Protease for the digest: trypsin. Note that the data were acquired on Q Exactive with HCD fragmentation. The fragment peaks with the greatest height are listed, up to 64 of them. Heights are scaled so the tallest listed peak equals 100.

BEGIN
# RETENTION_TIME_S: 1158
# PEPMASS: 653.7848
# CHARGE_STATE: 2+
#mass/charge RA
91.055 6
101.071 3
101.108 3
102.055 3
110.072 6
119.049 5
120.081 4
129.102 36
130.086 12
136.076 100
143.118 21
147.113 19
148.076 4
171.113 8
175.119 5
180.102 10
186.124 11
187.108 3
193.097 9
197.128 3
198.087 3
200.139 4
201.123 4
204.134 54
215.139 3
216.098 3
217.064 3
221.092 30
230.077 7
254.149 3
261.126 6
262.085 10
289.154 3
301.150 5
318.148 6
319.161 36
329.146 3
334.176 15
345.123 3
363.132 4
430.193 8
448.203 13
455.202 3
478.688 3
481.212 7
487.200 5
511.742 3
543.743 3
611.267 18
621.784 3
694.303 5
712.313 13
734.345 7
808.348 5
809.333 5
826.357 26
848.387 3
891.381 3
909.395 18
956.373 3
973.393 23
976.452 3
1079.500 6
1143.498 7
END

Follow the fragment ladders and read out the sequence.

The uncharged mass of the precursor at m/z 653.7848 (2+) is 1305.555 Da.

Starting from water plus a proton (19.018), the y series reads from the C-terminus:
y1 147.113: +128.095 = K
y2 204.134: +57.021 = G
y3 319.161: +115.027 = a gap consistent with D
y4 448.203: +129.042 = E
y5 611.267: +163.064 = Y
y6 712.313: +101.046 = T
y7 826.357: +114.044 = N
y8 973.393: +147.036 = M(+15.99)
y10 1143.498: +170.105 = a gap that may be A + V, or G + L/I (this step gives no order)
From the final y ion to the full peptide (MH+): 163.06 = Y

Start at 1.007 (a proton) and follow the b series from the N-terminus:
b2 221.092: +220.085 = a gap that may be G + Y (this step gives no order)
b3 334.176: +113.084 = L/I
b4 481.212: +147.036 = M(+15.99)

The complement of y 1143.498 lies 57.02 from b 221.092: G

Combined: YGLM(ox)NTYE<gap 115.027>GK. These steps give only the mass of each gap. Any L could be I.

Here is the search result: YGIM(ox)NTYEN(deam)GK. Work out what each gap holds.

115.027 Da is N(deam), whose residues add up to 115.027.
Total: 1305.555 Da calculated, 1305.555 Da from the precursor.

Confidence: secure
Peaks accounted for: K immonium = 101.108 | E immonium = 102.055 | y1-H2O = 129.102 | y1-NH3 = 130.086 | Y immonium = 136.076 | internal GI-CO = 143.118 | y1 = 147.113 | internal GI = 171.113 | y2-H2O = 186.124 | y2-NH3 = 187.108 | a2 = 193.097 | internal NT-H2O = 198.087 | y2 = 204.134 | internal NT = 216.098 | b2 = 221.092 | internal IM(ox) = 261.126 | internal M(ox)N = 262.085 | y3-H2O = 301.150 | internal GIM(ox) = 318.148 | y3 = 319.161 | b3 = 334.176 | internal M(ox)NT-H2O = 345.123 | internal M(ox)NT = 363.132 | y4-H2O = 430.193 | y4 = 448.203 | y8-CH4SO++ = 455.202 | y8-NH3++ = 478.688 | b4 = 481.212 | y8++ = 487.200 | y9-CH4SO++ = 511.742 | y9++ = 543.743 | y5 = 611.267 | p-CH4SO++ = 621.784 | y6-H2O = 694.303 | y6 = 712.313 | y7-H2O = 808.348 | y7-NH3 = 809.333 | y7 = 826.357 | y8-CH4SO = 909.395 | y8-NH3 = 956.373 | y8 = 973.393 | y10-CH4SO = 1079.500 | y10 = 1143.498